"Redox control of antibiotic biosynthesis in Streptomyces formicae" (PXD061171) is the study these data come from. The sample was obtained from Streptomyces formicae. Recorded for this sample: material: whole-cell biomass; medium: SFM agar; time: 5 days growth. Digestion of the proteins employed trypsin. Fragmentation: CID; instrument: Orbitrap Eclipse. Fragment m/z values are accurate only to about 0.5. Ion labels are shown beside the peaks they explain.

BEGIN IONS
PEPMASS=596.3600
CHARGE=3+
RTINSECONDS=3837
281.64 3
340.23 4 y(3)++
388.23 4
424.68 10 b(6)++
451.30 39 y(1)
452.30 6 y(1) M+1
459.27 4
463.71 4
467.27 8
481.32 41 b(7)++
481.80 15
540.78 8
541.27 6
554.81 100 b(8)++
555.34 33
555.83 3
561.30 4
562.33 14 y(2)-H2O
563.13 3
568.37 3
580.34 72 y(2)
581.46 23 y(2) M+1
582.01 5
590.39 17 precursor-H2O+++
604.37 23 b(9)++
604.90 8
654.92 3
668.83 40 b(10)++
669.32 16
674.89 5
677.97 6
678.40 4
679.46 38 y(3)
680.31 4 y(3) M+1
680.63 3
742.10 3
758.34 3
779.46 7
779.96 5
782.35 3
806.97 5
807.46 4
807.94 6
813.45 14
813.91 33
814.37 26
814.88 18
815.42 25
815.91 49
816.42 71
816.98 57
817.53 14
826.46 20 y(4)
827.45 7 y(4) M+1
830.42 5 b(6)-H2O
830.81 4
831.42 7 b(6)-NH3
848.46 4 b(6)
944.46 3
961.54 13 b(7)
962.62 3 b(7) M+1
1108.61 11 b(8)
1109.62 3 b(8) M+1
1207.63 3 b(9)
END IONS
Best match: (+304.21)-RGTGATLFVEK(+304.21), confident
Calculated monoisotopic mass: 1786.0598 Da
Error: -0.9 ppm
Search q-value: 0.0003
Neutral mass: 1786.058 Da
Order not fixed by the main ion series: R1-T6